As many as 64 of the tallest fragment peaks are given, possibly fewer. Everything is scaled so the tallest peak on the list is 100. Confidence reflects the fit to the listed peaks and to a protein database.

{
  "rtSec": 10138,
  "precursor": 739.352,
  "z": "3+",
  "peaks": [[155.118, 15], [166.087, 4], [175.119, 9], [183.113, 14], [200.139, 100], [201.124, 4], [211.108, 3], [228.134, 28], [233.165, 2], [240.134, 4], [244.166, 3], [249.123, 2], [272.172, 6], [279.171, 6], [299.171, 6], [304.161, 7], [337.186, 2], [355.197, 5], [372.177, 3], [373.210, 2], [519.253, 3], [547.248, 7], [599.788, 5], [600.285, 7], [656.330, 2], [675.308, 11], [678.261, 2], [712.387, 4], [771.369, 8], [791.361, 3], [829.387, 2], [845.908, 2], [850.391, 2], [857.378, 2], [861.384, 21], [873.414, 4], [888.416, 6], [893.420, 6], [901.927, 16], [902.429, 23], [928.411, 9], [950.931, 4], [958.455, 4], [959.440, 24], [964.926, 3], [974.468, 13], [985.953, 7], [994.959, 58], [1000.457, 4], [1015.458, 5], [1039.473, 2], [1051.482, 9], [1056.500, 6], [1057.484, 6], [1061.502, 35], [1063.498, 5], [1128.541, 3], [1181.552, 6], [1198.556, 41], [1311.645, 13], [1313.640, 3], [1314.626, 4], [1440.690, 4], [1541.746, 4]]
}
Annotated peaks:
y_1 +R	175.12
y_2 +E	304.16
y_4 +NE	547.25
y_6 +WQ	861.38
y_7 +L	974.47
y_8 +S	1061.50
y_9 +H	1198.56
y_9^2	599.79
y_10 +L	1311.65
y_10^2	656.33
y_11 +E	1440.69
y_14^2 +GFT	873.41
y_15^2 +G	901.93
y_16^2 +D	959.44
y_17^2 +A	994.96
b_2 +NI	228.13
b_3 +A	299.17
b_7	675.31
b_14	1541.75
b_14^2	771.37
y_15-NH3^2	893.42
y_16-NH3^2	950.93
y_17-H2O^2	985.95
b_2-NH3	211.11
a_2	200.14
internal SL-H2O	183.11
internal SL	201.12
internal FT	249.12
y_9^2 M+1	600.29
y_15^2 M+1	902.43
Best hit: NIADGGFTELHSLWQNEER
Match probability: 99%
Molecular formula: C96H142N28O33
Monoisotopic mass: 2215.0294 Da
Explained intensity: 77%
Cleavages seen: 15 of 18
From protein: Chromodomain-helicase-DNA-binding protein 4 (CHD4, Q14839)
Protein positions: 1699-1717
Order not fixed by the main ion series: N1-I2, G6-F7, N16-E17

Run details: The sample was taken from Homo sapiens. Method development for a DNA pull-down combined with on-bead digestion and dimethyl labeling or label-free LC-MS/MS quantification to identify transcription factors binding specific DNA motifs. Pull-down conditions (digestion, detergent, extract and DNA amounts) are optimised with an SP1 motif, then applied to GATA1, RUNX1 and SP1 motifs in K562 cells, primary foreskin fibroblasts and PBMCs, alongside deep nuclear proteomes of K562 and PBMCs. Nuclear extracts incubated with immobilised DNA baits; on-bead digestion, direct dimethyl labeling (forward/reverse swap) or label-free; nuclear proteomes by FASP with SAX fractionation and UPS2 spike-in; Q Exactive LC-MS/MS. The sample: material: peripheral blood mononuclear cell nuclear extract; treatment: none (nuclear proteome); extract: nuclear extract, FASP digest; method: label-free, SAX fractionation; fraction: SAX pH 3. The peptide ions were fragmented by HCD.